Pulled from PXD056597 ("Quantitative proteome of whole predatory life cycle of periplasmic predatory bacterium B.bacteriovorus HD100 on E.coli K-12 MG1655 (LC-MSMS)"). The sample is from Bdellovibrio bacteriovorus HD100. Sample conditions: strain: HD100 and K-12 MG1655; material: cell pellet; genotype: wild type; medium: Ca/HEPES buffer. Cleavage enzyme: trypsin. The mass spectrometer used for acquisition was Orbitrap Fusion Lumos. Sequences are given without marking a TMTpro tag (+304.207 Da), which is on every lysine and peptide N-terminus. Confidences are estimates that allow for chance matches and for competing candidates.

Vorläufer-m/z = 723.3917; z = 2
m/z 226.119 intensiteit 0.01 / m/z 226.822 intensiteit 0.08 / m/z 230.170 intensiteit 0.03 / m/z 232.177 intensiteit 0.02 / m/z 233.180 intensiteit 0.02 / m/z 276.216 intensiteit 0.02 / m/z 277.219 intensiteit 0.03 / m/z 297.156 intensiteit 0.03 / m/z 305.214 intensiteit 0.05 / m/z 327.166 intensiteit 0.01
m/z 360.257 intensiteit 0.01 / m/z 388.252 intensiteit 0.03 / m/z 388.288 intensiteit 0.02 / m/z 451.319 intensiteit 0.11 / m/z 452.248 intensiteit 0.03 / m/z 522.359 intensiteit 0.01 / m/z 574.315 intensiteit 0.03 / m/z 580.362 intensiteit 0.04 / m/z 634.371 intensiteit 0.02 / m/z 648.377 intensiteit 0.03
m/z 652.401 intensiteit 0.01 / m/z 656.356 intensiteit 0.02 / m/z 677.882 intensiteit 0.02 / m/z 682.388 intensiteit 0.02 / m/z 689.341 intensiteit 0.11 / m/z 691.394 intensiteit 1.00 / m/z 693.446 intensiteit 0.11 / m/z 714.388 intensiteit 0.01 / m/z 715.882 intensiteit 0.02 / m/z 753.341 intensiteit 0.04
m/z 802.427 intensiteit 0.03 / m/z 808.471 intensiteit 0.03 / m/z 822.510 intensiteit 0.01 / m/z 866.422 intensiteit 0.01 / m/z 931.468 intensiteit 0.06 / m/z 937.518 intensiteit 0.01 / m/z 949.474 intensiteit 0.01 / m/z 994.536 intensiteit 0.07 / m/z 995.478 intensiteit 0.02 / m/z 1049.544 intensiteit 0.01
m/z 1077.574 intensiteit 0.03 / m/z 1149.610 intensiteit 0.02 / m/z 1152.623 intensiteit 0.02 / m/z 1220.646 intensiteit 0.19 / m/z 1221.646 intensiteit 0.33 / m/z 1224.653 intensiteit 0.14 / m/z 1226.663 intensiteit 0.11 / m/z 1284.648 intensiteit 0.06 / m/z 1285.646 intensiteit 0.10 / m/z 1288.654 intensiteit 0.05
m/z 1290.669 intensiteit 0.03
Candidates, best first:
#1 M(ox)GEDLEK	probable
Mods: oxidation on M1 | Elemental formula: C49[13C]14H106N10[15N]4O21S | Theoretical neutral mass: 1444.7729 Da | Error: -2.8 ppm | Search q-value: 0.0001 | Source protein: OmpH protein (ompH, Q6MMX8) | Stretches of unproven order: none
Assigned peaks:
m/z 226.119 intensiteit 0.01 unassigned / m/z 226.822 intensiteit 0.08 unassigned / m/z 230.170 intensiteit 0.03 unassigned / m/z 232.177 intensiteit 0.02 unassigned / m/z 233.180 intensiteit 0.02 unassigned / m/z 276.216 intensiteit 0.02 unassigned / m/z 277.219 intensiteit 0.03 unassigned / m/z 297.156 intensiteit 0.03 unassigned / m/z 305.214 intensiteit 0.05 whole tag / m/z 327.166 intensiteit 0.01 unassigned
m/z 360.257 intensiteit 0.01 unassigned / m/z 388.252 intensiteit 0.03 unassigned / m/z 388.288 intensiteit 0.02 unassigned / m/z 451.319 intensiteit 0.11 y1+ / m/z 452.248 intensiteit 0.03 b1+ / m/z 522.359 intensiteit 0.01 unassigned / m/z 574.315 intensiteit 0.03 b3-CH4SO+ / m/z 580.362 intensiteit 0.04 y2+ / m/z 634.371 intensiteit 0.02 unassigned / m/z 648.377 intensiteit 0.03 unassigned
m/z 652.401 intensiteit 0.01 unassigned / m/z 656.356 intensiteit 0.02 unassigned / m/z 677.882 intensiteit 0.02 unassigned / m/z 682.388 intensiteit 0.02 unassigned / m/z 689.341 intensiteit 0.11 b4-CH4SO+ / m/z 691.394 intensiteit 1.00 p-CH4SO++ / m/z 693.446 intensiteit 0.11 y3+ / m/z 714.388 intensiteit 0.01 p-H2O++ / m/z 715.882 intensiteit 0.02 unassigned / m/z 753.341 intensiteit 0.04 b4+
m/z 802.427 intensiteit 0.03 b5-CH4SO+ / m/z 808.471 intensiteit 0.03 y4+ / m/z 822.510 intensiteit 0.01 unassigned / m/z 866.422 intensiteit 0.01 b5+ / m/z 931.468 intensiteit 0.06 b6-CH4SO+ / m/z 937.518 intensiteit 0.01 y5+ / m/z 949.474 intensiteit 0.01 unassigned / m/z 994.536 intensiteit 0.07 y6+ / m/z 995.478 intensiteit 0.02 unassigned / m/z 1049.544 intensiteit 0.01 unassigned
m/z 1077.574 intensiteit 0.03 unassigned / m/z 1149.610 intensiteit 0.02 unassigned / m/z 1152.623 intensiteit 0.02 unassigned / m/z 1220.646 intensiteit 0.19 unassigned / m/z 1221.646 intensiteit 0.33 unassigned / m/z 1224.653 intensiteit 0.14 unassigned / m/z 1226.663 intensiteit 0.11 unassigned / m/z 1284.648 intensiteit 0.06 unassigned / m/z 1285.646 intensiteit 0.10 unassigned / m/z 1288.654 intensiteit 0.05 unassigned
m/z 1290.669 intensiteit 0.03 unassigned